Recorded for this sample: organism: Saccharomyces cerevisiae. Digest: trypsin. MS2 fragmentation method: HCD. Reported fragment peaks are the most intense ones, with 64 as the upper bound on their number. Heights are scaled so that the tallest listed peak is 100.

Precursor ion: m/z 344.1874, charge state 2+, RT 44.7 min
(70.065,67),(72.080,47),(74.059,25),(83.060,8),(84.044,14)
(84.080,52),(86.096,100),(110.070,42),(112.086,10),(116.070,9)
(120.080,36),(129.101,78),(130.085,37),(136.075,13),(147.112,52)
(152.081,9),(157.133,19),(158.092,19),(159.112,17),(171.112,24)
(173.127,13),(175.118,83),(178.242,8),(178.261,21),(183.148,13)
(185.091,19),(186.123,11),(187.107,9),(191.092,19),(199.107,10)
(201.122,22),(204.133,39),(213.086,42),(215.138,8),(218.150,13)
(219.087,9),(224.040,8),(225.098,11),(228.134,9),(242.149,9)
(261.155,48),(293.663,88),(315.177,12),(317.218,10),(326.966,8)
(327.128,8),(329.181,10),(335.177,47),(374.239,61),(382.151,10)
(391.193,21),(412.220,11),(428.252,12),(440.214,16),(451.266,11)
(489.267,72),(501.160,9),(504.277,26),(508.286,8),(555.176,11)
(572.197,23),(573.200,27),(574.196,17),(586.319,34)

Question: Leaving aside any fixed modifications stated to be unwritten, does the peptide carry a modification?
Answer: None.

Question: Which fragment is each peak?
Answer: 86.096 [imm. L/I], 293.663 [y(6)²⁺], 129.101 [y(1)-H2O], 489.267 [y(5)], 70.065 [imm. P], 374.239 [y(4)], 84.080 [imm. K-NH3], 147.112 [y(1)], 261.155 [y(3)], 213.086 [internal-PD], 204.133 [y(2)], 130.085 [y(1)-NH3], 586.319 [y(6)], 74.059 [a(1)], 171.112 [a(2)], 185.091 [internal-PD-CO], 440.214 [internal-PDLGG], 186.123 [y(2)-H2O], 199.107 [b(2)], 228.134 [internal-LGG], 187.107 [y(2)-NH3]

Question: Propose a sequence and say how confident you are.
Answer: TPDLGGK (confidence 0.99)

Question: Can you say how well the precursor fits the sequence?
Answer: Theoretical m/z = 344.1872, thus error = +0.5 ppm.